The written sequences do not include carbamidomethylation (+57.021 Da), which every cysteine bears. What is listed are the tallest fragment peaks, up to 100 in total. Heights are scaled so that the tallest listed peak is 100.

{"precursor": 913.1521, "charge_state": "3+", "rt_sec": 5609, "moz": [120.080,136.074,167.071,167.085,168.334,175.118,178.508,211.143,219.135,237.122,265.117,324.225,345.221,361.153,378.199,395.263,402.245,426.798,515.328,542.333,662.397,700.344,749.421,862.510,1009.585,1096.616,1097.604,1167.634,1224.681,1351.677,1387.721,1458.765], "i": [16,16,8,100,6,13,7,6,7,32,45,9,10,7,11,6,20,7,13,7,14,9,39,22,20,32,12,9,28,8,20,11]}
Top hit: TYIPILAFTQMAYGASFLSFLGGIR, high
Molecular formula: C131H197N29O33S | Intensity explained: 71% | Bonds covered: 15 of 24 | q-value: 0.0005 | Taxon: Homo sapiens | Precursor neutral mass: 2736.434 Da
Assignments: 120.080 [imm. F] | 136.074 [imm. Y] | 175.118 [y1] | 211.143 [IP internal] | 237.122 [a2] | 265.117 [b2] | 324.225 [IPI internal] | 345.221 [y3] | 361.153 [TQM internal] | 378.199 [b3] | 395.263 [PILA internal] | 402.245 [y4] | 515.328 [y5] | 542.333 [PILAF internal] | 662.397 [y6] | 749.421 [y7] | 862.510 [y8] | 1009.585 [y9] | 1096.616 [y10] | 1167.634 [y11] | 1224.681 [y12] | 1387.721 [y13] | 1458.765 [y14]

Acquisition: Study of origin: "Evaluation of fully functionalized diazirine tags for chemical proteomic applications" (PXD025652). The origin of the sample is Homo sapiens. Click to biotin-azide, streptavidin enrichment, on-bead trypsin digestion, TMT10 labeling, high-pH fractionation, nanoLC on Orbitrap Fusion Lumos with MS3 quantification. Digested with trypsin. Fragment spectra were generated by HCD and measured on Orbitrap Fusion Lumos.